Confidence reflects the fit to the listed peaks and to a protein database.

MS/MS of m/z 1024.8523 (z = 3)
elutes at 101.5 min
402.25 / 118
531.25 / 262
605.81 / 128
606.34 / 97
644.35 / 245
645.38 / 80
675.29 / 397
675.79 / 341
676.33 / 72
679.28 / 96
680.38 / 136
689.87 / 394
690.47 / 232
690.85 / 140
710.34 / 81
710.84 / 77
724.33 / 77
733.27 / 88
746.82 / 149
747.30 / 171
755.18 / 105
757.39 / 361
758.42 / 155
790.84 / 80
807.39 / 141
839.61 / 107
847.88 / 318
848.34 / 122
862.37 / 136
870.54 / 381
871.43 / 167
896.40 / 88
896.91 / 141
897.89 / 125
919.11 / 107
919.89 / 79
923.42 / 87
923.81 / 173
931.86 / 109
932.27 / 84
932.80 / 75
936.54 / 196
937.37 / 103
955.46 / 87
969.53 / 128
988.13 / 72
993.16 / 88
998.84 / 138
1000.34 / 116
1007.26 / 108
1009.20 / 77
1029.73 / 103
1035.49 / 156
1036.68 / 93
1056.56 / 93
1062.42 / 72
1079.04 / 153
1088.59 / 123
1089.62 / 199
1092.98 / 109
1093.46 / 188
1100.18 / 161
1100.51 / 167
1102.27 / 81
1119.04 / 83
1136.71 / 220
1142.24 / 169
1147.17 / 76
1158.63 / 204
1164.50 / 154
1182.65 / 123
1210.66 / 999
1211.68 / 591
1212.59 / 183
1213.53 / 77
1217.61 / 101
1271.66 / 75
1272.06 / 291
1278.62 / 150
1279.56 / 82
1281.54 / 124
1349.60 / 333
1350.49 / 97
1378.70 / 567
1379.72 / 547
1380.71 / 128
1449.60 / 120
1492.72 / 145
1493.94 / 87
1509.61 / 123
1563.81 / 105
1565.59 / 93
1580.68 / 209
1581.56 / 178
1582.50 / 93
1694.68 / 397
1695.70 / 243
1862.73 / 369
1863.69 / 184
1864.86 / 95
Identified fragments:
402.25 y(3)
531.25 y(4)
644.35 y(5)
757.39 y(6)
870.54 y(7)
969.53 y(8)
1056.56 y(9)
1210.66 y(11)
605.81 y(11) 2+
1378.70 y(13)
689.87 y(13) 2+
1492.72 y(14)
746.82 y(14) 2+
1563.81 y(15)
862.37 y(16) 2+
955.46 y(18) 2+
679.28 b(3)
807.39 b(5)
936.54 b(6)
1035.49 b(7)
1164.50 b(8)
1278.62 b(9)
1349.60 b(10)
675.29 b(10) 2+
1509.61 b(11)
1580.68 b(12)
790.84 b(12) 2+
1694.68 b(13)
847.88 b(13) 2+
896.40 b(14) 2+
1862.73 b(15)
931.86 b(15) 2+
1009.20 b(17) 2+
1102.27 b(19) 2+
1158.63 b(20) 2+
1272.06 b(22) 2+
1449.60 b(25) 2+
1092.98 b(19)-H2O 2+
645.38 y(5) M+1
758.42 y(6) M+1
871.43 y(7) M+1
937.37 b(6) M+1
1036.68 b(7) M+1
1211.68 y(11) M+1
1279.56 b(9) M+1
1350.49 b(10) M+1
1379.72 y(13) M+1
1581.56 b(12) M+1
1695.70 b(13) M+1
1863.69 b(15) M+1
What it could be:
1. (+304.21)-DC(+57.02)VGAEVENAC(+57.02)ANPAPGSVILLENLR: 99%
Mass error: +0.3 ppm | Bond coverage: 20 of 25 | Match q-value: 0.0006 | Precursor neutral mass: 3071.535 Da | Order not fixed by the main ion series: D1-V3, G4-A5, P16-G17, N24-L25

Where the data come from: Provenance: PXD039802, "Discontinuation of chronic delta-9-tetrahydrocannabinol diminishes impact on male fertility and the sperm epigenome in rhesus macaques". Taxonomy: Macaca mulatta. Conditions of this sample: run type: fraction series; material: seminal fluid; mixed conditions: pre-THC, moderate THC, heavy THC and post-discontinuation samples plus pooled reference. Enzyme used for proteolysis: trypsin. Instrument: Orbitrap Fusion. MS2 resolution: low (0.5 m/z tolerance).